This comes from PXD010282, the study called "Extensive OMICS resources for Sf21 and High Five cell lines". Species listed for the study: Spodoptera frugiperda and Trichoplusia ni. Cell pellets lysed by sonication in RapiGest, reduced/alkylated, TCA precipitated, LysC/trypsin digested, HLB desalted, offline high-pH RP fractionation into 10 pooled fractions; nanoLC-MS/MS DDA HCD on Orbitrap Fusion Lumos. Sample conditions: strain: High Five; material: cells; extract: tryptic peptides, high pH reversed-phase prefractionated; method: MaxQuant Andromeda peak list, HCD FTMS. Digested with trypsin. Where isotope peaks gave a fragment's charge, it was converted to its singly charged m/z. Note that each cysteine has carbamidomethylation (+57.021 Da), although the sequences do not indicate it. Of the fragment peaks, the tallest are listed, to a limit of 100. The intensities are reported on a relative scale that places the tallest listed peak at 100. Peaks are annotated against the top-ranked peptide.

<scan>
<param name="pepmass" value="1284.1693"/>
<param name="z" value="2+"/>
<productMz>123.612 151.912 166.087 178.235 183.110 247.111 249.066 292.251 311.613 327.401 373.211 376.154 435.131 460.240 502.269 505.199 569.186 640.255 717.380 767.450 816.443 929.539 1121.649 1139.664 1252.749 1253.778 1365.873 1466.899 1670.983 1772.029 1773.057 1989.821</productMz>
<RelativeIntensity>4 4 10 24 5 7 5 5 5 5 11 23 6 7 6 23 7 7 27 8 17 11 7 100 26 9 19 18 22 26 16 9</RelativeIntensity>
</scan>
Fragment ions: 373.211 y3+ +PEK, 460.240 y4+ +S, 717.380 y7+ +GSL, 816.443 y8+ +V, 929.539 y9+ +L, 1139.664 y11+ +PI, 1252.749 y12+ +I, 1466.899 y14+ +TI, 1670.983 y16+ +GF, 1772.029 y17+ +T, 247.111 b2+ +VM[Oxidation], 376.154 b3+ +E, 505.199 b4+ +E, 1121.649 y11-H2O+
Possible sequences:
* VM[Oxidation]EEYQTGFTIIPILVGSLSPEK, 99%
PTMs: oxidation on M2; Intensity explained: 68%; Bonds covered: 13 of 22; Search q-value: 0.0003; Species: Trichoplusia ni; Observed mass: 2566.324 Da; Order not fixed by the main ion series: V1-M2, Y5-Q6, G8-F9, T10-I11, P13-I14, G17-L19, P21-K23